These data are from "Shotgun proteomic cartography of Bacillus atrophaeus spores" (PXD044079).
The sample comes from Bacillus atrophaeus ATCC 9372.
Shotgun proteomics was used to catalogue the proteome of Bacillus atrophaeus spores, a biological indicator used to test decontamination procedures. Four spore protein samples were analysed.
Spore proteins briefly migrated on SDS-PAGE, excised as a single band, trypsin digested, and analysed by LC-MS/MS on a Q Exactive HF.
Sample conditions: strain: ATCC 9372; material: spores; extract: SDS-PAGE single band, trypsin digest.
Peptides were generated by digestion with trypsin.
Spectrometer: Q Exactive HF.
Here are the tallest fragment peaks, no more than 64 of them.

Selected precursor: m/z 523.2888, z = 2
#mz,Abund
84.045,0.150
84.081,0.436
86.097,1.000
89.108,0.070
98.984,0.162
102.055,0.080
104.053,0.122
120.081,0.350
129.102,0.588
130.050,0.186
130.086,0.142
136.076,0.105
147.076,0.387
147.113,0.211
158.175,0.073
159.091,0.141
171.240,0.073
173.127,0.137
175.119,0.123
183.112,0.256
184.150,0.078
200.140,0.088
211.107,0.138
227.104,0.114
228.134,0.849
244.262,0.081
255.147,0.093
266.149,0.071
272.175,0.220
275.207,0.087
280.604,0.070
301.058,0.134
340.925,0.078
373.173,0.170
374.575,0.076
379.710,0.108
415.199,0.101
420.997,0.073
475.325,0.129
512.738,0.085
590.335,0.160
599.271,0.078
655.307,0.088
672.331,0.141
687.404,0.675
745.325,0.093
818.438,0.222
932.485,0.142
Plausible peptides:
* LNMPDSLKK (very strong, 99%)
Modifications: none | Elemental formula: C45H80N12O14S | Precursor mass error: -0.7 ppm | Cleavages seen: 6 of 8 | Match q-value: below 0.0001 | Precursor neutral mass: 1044.563 Da
Identified fragments: K-NH3 immonium at 84.081, L/I immonium at 86.097, M immonium at 104.053, y1-H2O at 129.102, y1-NH3 at 130.086, y1 at 147.113, a2 at 200.140, b2-NH3 at 211.107, b2 at 228.134, y2 at 275.207, y4 at 475.325, y6 at 687.404, y7 at 818.438, y8 at 932.485